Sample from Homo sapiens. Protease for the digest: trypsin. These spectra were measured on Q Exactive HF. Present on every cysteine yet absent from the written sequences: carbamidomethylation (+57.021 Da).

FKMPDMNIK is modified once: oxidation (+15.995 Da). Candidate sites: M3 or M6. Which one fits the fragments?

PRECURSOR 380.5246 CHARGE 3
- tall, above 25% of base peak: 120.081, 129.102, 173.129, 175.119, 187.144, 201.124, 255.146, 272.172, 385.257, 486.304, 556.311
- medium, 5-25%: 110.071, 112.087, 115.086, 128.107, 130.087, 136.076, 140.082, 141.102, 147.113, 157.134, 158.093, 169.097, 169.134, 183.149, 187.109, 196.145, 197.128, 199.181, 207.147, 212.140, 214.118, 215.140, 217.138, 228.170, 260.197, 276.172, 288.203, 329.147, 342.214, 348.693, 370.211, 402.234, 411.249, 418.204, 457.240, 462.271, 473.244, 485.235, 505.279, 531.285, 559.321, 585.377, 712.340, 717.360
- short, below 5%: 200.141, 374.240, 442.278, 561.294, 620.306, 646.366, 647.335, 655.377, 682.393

For y4 at 505.279, y5 at 620.306 and y6 at 717.360, M3 gives a match and placement on M6 gives none. The modification is assigned to M3: FKM(+15.99)PDMNIK.

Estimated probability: 0.99
Matched peaks: imm. F 120.081, y1-H2O 129.102, y1-NH3 130.087, y1 147.113, y2 260.197, b2 276.172, y3 374.240, y4 505.279, y5 620.306, y6 717.360